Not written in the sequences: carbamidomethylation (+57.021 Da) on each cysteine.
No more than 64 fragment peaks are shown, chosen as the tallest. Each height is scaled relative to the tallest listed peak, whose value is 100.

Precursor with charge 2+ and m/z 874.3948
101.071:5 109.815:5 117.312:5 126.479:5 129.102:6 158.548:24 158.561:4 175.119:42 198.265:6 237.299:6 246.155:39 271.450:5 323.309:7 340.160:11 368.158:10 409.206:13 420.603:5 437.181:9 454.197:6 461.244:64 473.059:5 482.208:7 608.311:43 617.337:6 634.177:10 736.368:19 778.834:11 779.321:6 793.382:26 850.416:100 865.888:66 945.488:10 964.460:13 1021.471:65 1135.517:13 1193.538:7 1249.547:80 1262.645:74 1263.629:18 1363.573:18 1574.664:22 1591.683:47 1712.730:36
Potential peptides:
1. GVGGNNGGNGNGGGAFSQAR [near certain, 99%]
Mods: none | Elemental formula: C68H106N28O27 | Calculated mass: 1746.7782 Da | Mass error: -1.8 ppm | Explained intensity: 67% | Cleavages seen: 12 of 19 | Protein's organism: Homo sapiens | Order taken from the database: G1-V2, G3-N6, G14-A15, S17-Q18
Peak assignments: {"175.119": "y1", "246.155": "y2", "461.244": "y4", "608.311": "y5", "736.368": "y7", "793.382": "y8", "850.416": "y9", "964.460": "y10", "1021.471": "y11", "1135.517": "y12", "1249.547": "y14", "1591.683": "y18", "1574.664": "y18-17", "368.158": "b5-17", "129.102": "a2", "865.888": "p-17^2", "101.071": "Q immonium"}

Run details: Organism of origin: Homo sapiens. DSP-crosslinked HCT116 lysates; antibody pull-down on protein G magnetic beads, on-column trypsin digestion, C18 StageTips; 50 cm PepMap column, 140 min gradient, Q Exactive Plus, data-dependent top-10 HCD; MaxQuant/Andromeda peak lists. Sample conditions: strain: HCT116; material: cells; treatment: DSP crosslinking; extract: immunoprecipitation, on-bead tryptic digest. The digest was prepared with trypsin. Spectrometer: Q Exactive Plus. These are deconvoluted peaks, so an ion of higher charge, the precursor included, can appear at its 1+ m/z.